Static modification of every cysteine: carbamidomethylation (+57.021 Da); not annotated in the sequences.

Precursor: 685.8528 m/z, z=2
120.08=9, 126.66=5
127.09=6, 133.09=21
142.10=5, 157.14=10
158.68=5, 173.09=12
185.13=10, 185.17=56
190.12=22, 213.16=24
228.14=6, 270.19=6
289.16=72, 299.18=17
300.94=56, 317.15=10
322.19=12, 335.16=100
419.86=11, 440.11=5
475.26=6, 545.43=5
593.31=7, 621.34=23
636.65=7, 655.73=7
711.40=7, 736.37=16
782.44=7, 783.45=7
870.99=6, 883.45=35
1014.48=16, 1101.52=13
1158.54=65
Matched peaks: 120.08 imm(F), 185.17 a2+, 213.16 b2+, 270.19 b3+, 322.19 y2+, 621.34 y5+, 736.37 y6+, 883.45 y7+, 1014.48 y8+, 1101.52 y9+, 1158.54 y10+
First choice: VLGSMFDGIEFR - 0.99
Modifications: none
Elemental formula: C62H95N15O18S
Monoisotopic mass: 1369.6700 Da
Share of listed intensity explained: 39%
Cleavages seen: 7 of 11
Stretches of unproven order: V1-L2, G8-E10, F11-R12

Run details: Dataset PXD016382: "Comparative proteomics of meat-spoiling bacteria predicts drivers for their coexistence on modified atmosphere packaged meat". The sample: material: bacterial cells; medium: meat simulation medium; time: exponential growth phase. The protein sample was treated with trypsin for digestion. Mass spectrometer: Q Exactive HF-X. Fragmentation method: HCD.